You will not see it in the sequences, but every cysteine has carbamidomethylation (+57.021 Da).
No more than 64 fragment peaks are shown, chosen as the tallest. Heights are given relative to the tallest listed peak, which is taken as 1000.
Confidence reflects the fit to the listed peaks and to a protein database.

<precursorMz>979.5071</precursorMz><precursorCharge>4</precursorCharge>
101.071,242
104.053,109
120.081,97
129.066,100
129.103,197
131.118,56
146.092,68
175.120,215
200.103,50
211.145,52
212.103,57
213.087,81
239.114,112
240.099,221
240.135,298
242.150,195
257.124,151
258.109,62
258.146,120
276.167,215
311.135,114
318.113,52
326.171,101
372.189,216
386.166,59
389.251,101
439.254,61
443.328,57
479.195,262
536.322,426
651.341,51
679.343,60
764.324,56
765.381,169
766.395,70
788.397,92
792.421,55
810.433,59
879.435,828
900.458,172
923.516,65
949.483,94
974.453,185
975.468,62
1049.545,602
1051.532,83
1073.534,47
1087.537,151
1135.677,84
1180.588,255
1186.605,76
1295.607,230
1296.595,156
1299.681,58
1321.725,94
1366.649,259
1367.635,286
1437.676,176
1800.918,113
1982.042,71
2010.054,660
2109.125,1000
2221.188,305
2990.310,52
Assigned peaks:
y1+: 175.12
y2+: 276.17
y3+: 389.25
y4+: 536.32
y5+: 651.34
y5++: 326.17
y6+: 765.38
y7+: 879.44
y9+: 1049.55
y10+: 1180.59
y11+: 1295.61
y12+: 1366.65
y13+: 1437.68
b2+: 258.15
b3+: 372.19
b7+: 810.43
b8+: 923.52
b10+: 1135.68
b12+: 1321.73
b16++: 900.46
b18+: 2010.05
b19+: 2109.13
b2-H2O+: 240.14
b6-H2O+: 679.34
b7-H2O+: 792.42
internal QA: 200.10
internal PL: 211.15
internal NP: 212.10
internal PD: 213.09
internal IQ: 242.15
internal QQ: 257.12
internal AAD: 258.11
internal ADM: 318.11
internal QAAD: 386.17
internal PDIL: 439.25
imm Q: 101.07
imm M: 104.05
imm F: 120.08
Match: EKNPDILLLVGEPHEDPLVIQQAADMAVNNDFITR (prob. 99%)
PTMs: none
Calculated mass: 3913.9884 Da
Mass error: +2.8 ppm
Cleavages seen: 21 of 34
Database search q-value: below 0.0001
Protein: DUF3798 domain-containing protein (FUT82_04205, A0A0B7GZD5)
Protein positions: 126-160
Order taken from the database: E1-K2, P4-L7, L9-V10, G11-E12, P13-D16, P17-L18, I20-Q22, A27-V28

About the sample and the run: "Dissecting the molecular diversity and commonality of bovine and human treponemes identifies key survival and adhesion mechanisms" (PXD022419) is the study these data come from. Conditions of this sample: material: cell pellet. Protein cleavage by trypsin. For these measurements the instrument was Q Exactive.